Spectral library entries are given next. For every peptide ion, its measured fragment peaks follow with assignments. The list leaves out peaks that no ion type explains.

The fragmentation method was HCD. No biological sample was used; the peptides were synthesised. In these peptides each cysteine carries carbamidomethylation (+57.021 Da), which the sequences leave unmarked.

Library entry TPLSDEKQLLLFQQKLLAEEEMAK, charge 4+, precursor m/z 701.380
120.081|73.89 [imm(F)]
129.102|100.00 [y1-H2O]
147.113|44.85 [y1]
171.113|86.88 [a2]
183.149|87.52 [int PL-CO]
199.108|47.73 [b2]
199.181|37.46 [int LL-CO]
201.123|25.96 [y2-NH3]
211.144|75.26 [int PL]
218.150|32.83 [y2]
227.175|34.28 [int LL]
276.134|23.09 [int FQ]
312.192|24.87 [b3]
349.191|21.26 [y3]
478.233|21.46 [y4]
506.768|26.09 [b9²⁺]
514.250|27.04 [b5]
607.279|23.86 [y5]
636.833|25.77 [y11-NH3²⁺]
676.116|21.03 [y23⁴⁺]
676.366|29.03 [y23⁴⁺ 13C]
736.319|27.04 [y6]
771.385|34.86 [b7]
782.906|79.37 [y13²⁺]
807.354|86.79 [y7]
831.107|27.92 [y21³⁺]
839.449|89.02 [y14²⁺]
868.805|38.79 [y22³⁺]
881.436|22.02 [b8-H2O]
895.989|50.77 [y15²⁺]
920.438|89.45 [y8]
952.530|36.90 [y16²⁺]
1033.521|70.33 [y9]
Posterior probability: 99%

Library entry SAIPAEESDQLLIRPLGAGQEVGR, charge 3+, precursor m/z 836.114
141.102|1.88 [int PA-CO]
159.076|2.86 [b2]
169.097|3.88 [int PA]
272.160|5.51 [b3]
298.140|2.91 [int PAE]
427.180|2.38 [int PAEE]
570.318|5.88 [y11²⁺]
629.240|1.04 [int PAEESD]
683.399|3.49 [y13²⁺]
739.940|1.12 [y14²⁺]
745.730|100.00 [y21³⁺]
783.424|8.28 [y22³⁺]
803.974|5.70 [y15²⁺]
861.487|2.99 [y16²⁺]
905.002|7.86 [y17²⁺]
969.527|8.77 [y18²⁺]
983.528|2.27 [y10]
1034.045|13.88 [y19²⁺]
1069.566|11.95 [y20²⁺]
1109.578|1.82 [y21-NH3²⁺]
1118.094|66.51 [y21²⁺]
Posterior probability: 99%

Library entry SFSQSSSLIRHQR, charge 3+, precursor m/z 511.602
120.081|6.69 [imm(F)]
175.119|3.02 [y1]
207.113|45.34 [a2]
216.098|2.20 [int SQ]
235.108|8.91 [b2]
322.140|1.07 [b3]
440.237|1.60 [y3]
455.273|1.41 [y7²⁺]
498.788|5.66 [y8²⁺]
505.598|1.82 [prec-H2O³⁺]
533.792|2.02 [y9-NH3²⁺]
542.305|23.50 [y9²⁺]
597.328|1.29 [y10-H2O²⁺]
597.823|6.23 [y10-NH3²⁺]
606.334|15.12 [y10²⁺]
640.844|6.43 [y11-H2O²⁺]
641.339|11.25 [y11-NH3²⁺]
649.850|100.00 [y11²⁺]
723.386|1.73 [y12²⁺]
Posterior probability: 99%

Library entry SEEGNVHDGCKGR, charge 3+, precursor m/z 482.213
189.087|47.49 [a2]
217.082|36.82 [b2]
415.193|7.89 [y7²⁺]
476.208|16.20 [prec-H2O³⁺]
550.256|38.55 [y10²⁺]
577.290|11.66 [y5]
605.769|41.67 [y11-H2O²⁺]
614.778|100.00 [y11²⁺]
670.301|4.44 [y12-H2O²⁺]
679.307|8.69 [y12²⁺]
692.316|6.33 [y6]
Posterior probability: 98%